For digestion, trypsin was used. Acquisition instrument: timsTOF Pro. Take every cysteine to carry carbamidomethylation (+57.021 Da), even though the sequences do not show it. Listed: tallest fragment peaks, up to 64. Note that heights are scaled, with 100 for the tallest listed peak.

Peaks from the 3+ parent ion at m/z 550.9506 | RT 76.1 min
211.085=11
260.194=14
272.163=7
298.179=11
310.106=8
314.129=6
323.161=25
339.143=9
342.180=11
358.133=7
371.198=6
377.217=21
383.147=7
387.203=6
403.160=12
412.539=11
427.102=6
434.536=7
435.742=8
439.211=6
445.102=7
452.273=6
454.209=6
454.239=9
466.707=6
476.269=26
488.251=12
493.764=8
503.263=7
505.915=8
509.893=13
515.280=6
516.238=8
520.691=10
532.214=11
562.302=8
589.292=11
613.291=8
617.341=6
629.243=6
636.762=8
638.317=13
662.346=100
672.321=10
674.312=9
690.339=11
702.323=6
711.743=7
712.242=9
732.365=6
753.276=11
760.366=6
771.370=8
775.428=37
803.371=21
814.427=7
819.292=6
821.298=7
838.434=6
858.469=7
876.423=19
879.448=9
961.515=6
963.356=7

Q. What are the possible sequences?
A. TKFPESWLWTDIK 99%

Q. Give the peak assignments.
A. 260.194 y(2), 476.269 y(4), 662.346 y(5), 775.428 y(6), 961.515 y(7), 589.292 y(9)^2, 377.217 b(3), 690.339 b(6), 876.423 b(7), 323.161 y(5)-NH3^2, 672.321 b(6)-H2O, 403.160 internal ESW, 516.238 internal ESWL, 613.291 internal PESWL

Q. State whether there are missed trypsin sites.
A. 1 skipped, after K2.

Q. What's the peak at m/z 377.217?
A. The signal at m/z 377.217 is annotated b(3): the first 3 residues (TKF), charge 1+.

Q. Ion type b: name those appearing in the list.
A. b3, b6 and b7.

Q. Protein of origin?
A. Complement C3-like (LOC116042833, A0A8C9WYS2, Sander lucioperca), residues 756 to 768.